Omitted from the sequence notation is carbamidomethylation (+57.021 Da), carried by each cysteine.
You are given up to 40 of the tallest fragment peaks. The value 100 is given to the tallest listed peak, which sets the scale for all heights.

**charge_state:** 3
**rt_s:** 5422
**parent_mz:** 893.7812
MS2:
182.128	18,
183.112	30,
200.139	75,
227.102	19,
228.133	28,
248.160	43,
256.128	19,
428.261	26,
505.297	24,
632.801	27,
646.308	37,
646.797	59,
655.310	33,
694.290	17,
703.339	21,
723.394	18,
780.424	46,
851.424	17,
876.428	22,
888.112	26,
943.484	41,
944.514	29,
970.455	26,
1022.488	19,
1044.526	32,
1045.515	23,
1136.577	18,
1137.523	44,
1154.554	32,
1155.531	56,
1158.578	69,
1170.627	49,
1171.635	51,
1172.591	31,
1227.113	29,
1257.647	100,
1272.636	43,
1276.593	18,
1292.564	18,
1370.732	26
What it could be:
- QVMNTHFNSLHIVNTYGAFGSITK - 0.90
Modified residues: none
Calculated monoisotopic mass: 2678.3275 Da
Precursor mass error: -2.1 ppm
Bonds covered: 10 of 23
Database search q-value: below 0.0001
Protein match: Lipase maturation factor 1 (LMF1, Q96S06)
Protein positions: 391-414
Species: Homo sapiens
Stretches of unproven order: Q1-V2, M3-H11, A18-F19, G20-I22, T23-K24
Annotated peaks: a2 200.14; b2 228.13; y2 248.16; y5 505.30; b11-H2O^2 646.31; b11-NH3^2 646.80; b11^2 655.31; b6-NH3 694.29; b12-NH3^2 703.34; y7 723.39; y8 780.42; prec-NH3^3 888.11; y9 943.48; b17-NH3^2 970.46; y10 1044.53; b10-H2O 1154.55; b10-NH3 1155.53; y11 1158.58; y12 1257.65; y13 1370.73

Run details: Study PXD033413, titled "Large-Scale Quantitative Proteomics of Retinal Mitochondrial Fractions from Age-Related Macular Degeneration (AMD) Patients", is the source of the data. The sample under study is from Homo sapiens. The sample: material: retinal pigment epithelium, organelle-enriched fraction; clinical group: early AMD (Minnesota Grading System stage 2). The peptides come from proteins digested with trypsin. The experiment used Orbitrap Fusion Lumos as its mass spectrometer.